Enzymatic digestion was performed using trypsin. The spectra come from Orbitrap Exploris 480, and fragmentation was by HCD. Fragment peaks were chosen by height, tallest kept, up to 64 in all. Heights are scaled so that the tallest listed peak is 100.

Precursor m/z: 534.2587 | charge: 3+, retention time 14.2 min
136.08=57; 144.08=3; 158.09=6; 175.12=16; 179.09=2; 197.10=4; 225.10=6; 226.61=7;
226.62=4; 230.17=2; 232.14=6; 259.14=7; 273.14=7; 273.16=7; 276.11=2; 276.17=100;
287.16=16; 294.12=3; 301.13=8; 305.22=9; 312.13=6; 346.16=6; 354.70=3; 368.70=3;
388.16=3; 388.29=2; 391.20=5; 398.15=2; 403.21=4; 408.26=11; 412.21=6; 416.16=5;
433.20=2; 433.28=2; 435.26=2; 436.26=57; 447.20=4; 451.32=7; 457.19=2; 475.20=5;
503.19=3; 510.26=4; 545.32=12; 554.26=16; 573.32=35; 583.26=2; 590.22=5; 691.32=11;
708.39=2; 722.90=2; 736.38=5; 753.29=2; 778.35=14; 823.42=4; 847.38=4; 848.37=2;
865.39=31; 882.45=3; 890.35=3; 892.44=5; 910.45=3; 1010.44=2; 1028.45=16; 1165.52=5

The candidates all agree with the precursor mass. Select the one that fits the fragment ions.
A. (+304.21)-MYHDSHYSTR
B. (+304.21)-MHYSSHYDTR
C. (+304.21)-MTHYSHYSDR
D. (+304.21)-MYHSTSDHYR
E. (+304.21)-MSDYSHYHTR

Answer: B, (+304.21)-MHYSSHYDTR.

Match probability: 99%
What each peak is: imm(Y) = 136.08 | y1-NH3 = 158.09 | y1 = 175.12 | internal-SH-CO = 197.10 | internal-SH = 225.10 | y2-NH3 = 259.14 | internal-HY-CO = 273.14 | y2 = 276.17 | b2(2+) = 287.16 | internal-SSH-H2O = 294.12 | internal-HY = 301.13 | whole tag = 305.22 | internal-SSH = 312.13 | y5(2+) = 346.16 | b3(2+) = 368.70 | internal-HYS = 388.16 | y3 = 391.20 | b4-H2O(2+) = 403.21 | a1 = 408.26 | b4(2+) = 412.21 | internal-HYD = 416.16 | y7(2+) = 433.20 | b1 = 436.26 | internal-HYSS = 475.20 | internal-SHYD = 503.19 | a2 = 545.32 | y4 = 554.26 | b2 = 573.32 | y9(2+) = 583.26 | y5 = 691.32 | a3 = 708.39 | b3 = 736.38 | y6 = 778.35 | b4 = 823.42 | y7-H2O = 847.38 | y7 = 865.39 | a5 = 882.45 | b5-H2O = 892.44 | b5 = 910.45 | y8-H2O = 1010.44 | y8 = 1028.45 | y9 = 1165.52